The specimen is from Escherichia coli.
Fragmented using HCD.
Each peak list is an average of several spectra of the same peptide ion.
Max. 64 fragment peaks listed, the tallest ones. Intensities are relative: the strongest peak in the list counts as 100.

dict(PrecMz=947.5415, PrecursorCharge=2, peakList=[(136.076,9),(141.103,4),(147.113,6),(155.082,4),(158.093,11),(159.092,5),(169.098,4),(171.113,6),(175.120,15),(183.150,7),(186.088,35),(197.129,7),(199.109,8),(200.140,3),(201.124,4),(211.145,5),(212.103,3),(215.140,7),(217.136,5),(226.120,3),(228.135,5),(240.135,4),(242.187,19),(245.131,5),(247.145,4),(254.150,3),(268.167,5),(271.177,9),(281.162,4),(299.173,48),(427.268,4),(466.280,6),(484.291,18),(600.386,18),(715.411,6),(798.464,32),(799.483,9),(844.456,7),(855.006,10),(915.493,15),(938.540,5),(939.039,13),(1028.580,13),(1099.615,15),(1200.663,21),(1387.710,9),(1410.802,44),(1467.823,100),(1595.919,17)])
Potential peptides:
1. NALKGPITALAEDLAQLR: very high
Modifications: none
Elemental formula: C83H144N24O26
Calculated mass: 1893.0684 Da
Backbone bonds with an ion: 12 of 17
Protein's organism: Escherichia coli
Stretches of unproven order: N1-A2, P6-I7, L14-L17
Peak assignments: 155.082 GP internal, 158.093 a2, 175.120 y1, 183.150 PI-CO internal, 186.088 b2, 197.129 IT-H2O internal, 211.145 PI internal, 215.140 IT internal, 242.187 LK internal, 268.167 GPI internal, 271.177 a3, 281.162 b3-H2O, 299.173 b3, 427.268 b4, 466.280 b5-H2O, 484.291 b5, 600.386 y5, 715.411 y6, 798.464 y15^2, 844.456 y7, 855.006 y16^2, 915.493 y8, 938.540 precursor-H2O^2, 939.039 precursor-NH3^2, 1028.580 y9, 1099.615 y10, 1200.663 y11, 1410.802 y13, 1467.823 y14, 1595.919 y15